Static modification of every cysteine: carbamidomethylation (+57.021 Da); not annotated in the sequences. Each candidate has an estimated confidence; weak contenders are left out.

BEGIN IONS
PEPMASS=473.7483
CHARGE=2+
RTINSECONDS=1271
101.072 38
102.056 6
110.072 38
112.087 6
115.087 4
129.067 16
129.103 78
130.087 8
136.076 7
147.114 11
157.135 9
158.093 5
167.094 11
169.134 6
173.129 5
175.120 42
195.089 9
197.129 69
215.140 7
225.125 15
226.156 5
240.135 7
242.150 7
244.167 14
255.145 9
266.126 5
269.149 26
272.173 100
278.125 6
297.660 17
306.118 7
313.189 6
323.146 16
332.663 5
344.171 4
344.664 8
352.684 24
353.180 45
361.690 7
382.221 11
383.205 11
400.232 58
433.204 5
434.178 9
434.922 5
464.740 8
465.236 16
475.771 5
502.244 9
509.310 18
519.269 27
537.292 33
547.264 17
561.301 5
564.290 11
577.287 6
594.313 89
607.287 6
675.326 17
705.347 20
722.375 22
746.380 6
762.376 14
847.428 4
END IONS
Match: (-18.01)-EIQGHQPR (0.75)
Observed mass: 945.482 Da
Fragment assignments:
101.072 Imm-Q
102.056 Imm-E
110.072 Imm-H
112.087 Imm-R-NH3
158.093 y1-NH3
167.094 int(GH-CO)
175.120 y1
195.089 int(GH)
197.129 a2
225.125 b2
242.150 int(IQ)
255.145 y2-NH3
266.126 int(HQ)
269.149 y4++
272.173 y2
297.660 y5++
323.146 int(QGH)
353.180 b3
361.690 y6++
382.221 y3-H2O
383.205 y3-NH3
400.232 y3
464.740 prec-H2O++
465.236 prec-NH3++
519.269 a5
537.292 y4
547.264 b5
577.287 y5-NH3
594.313 y5
675.326 b6
705.347 y6-NH3
722.375 y6

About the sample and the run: Species in the dataset: Mus musculus and Rattus norvegicus. The sample was digested using trypsin. Fragment ions were generated by HCD.